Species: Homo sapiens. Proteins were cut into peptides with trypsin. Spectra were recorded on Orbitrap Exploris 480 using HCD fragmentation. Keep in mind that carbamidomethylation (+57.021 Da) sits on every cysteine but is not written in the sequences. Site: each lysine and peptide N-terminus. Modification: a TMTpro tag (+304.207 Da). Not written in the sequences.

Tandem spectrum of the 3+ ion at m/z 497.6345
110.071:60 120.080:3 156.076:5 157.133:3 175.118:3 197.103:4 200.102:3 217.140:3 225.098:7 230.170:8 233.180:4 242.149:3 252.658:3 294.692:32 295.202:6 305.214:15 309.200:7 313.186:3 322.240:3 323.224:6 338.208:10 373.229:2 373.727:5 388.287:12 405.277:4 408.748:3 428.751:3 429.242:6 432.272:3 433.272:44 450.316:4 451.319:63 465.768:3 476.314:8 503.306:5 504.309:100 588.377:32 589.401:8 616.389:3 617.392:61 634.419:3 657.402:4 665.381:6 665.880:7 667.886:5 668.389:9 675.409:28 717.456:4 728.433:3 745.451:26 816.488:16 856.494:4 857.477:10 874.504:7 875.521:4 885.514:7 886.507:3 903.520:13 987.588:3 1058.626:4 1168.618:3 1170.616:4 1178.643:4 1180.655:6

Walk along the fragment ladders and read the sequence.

For precursor m/z 497.6345 and charge 3+: neutral mass 1489.882 Da.

The y ladder begins at 19.018 (water plus a proton) and is read from the C-terminus:
y1 451.319: +432.301 = K(+304.21)
y2 588.377: +137.058 = H
y3 675.409: +87.032 = S
y5 874.504: +199.095 = a gap, perhaps A + Q
y6 987.588: +113.084 = L/I
y7 1058.626: +71.038 = A
Last y ion to whole peptide (MH+): 432.26 = Q with the terminal +304.21

With a proton (1.007) as the starting point, the b ladder from the N-terminus reads:
b1 433.272: +432.265 = Q with the terminal +304.21
b2 504.309: +71.037 = A
b3 617.392: +113.083 = L/I
b4 745.451: +128.059 = Q
b5 816.488: +71.037 = A
b6 903.520: +87.032 = S
Beyond the last b ion, up to the whole peptide (MH+, less water): 569.36 = a gap, perhaps H + K(+304.21)

Peptide: QAIQASHK | calculated mass: 1489.886 Da. The mass differences alone cannot distinguish L from I.

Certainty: secure
Identified fragments: 504.31 = b2; 451.32 = y1; 617.39 = b3; 110.07 = Imm-H; 433.27 = b1; 588.38 = y2; 294.69 = y2^2; 675.41 = y3; 745.45 = b4; 816.49 = b5; 305.21 = cleaved tag; 903.52 = b6; 338.21 = y3^2; 857.48 = y5-NH3; 589.40 = a3; 476.31 = a2; 225.10 = internal SH; 885.51 = b6-H2O; 874.50 = y5; 429.24 = y5-NH3^2; 373.73 = y4^2; 197.10 = internal SH-CO; 405.28 = a1; 657.40 = y3-H2O; 875.52 = a6; 1058.63 = y7; 856.49 = y5-H2O; 717.46 = a4; 428.75 = y5-H2O^2; 242.15 = internal IQ; 200.10 = internal QA; 987.59 = y6; 313.19 = internal AIQ; 728.43 = y4-H2O